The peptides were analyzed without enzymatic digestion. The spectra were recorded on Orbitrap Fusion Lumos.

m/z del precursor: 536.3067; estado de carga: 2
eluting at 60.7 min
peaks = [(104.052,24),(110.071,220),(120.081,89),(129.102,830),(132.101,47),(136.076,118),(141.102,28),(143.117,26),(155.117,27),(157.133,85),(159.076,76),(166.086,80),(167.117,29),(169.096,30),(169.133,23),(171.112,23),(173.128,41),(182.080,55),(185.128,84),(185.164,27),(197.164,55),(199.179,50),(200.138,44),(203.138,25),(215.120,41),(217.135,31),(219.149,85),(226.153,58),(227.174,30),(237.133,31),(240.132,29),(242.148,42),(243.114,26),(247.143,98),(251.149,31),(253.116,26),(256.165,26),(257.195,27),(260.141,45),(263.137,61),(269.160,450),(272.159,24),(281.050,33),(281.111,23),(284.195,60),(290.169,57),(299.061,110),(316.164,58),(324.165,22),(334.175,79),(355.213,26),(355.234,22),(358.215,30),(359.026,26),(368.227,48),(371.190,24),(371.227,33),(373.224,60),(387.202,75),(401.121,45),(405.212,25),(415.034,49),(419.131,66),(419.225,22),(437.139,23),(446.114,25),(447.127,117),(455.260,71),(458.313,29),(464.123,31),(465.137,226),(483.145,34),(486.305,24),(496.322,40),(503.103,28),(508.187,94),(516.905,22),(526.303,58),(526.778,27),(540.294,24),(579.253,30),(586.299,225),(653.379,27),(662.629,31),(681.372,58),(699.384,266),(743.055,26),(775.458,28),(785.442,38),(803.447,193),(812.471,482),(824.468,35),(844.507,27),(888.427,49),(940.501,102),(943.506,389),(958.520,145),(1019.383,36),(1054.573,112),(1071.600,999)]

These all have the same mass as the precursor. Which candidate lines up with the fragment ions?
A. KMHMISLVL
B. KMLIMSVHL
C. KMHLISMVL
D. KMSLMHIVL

B fits best.

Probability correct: 99%
Peak annotations: 1071.600: prec, 812.471: y7, 269.160: y2, 943.506: y8, 699.384: y6, 586.299: y5, 110.071: imm(H), 803.447: b7, 940.501: b8, 455.260: y4, 373.224: b3, 681.372: y6-H2O, 368.227: y3, 132.101: y1, 260.141: b2, 785.442: b7-H2O, 251.149: y2-H2O, 358.215: int. MLI, 458.313: a4, 775.458: a7, 355.213: b3-H2O, 243.114: b2-NH3, 104.052: imm(M), 486.305: b4, 324.165: int. SVH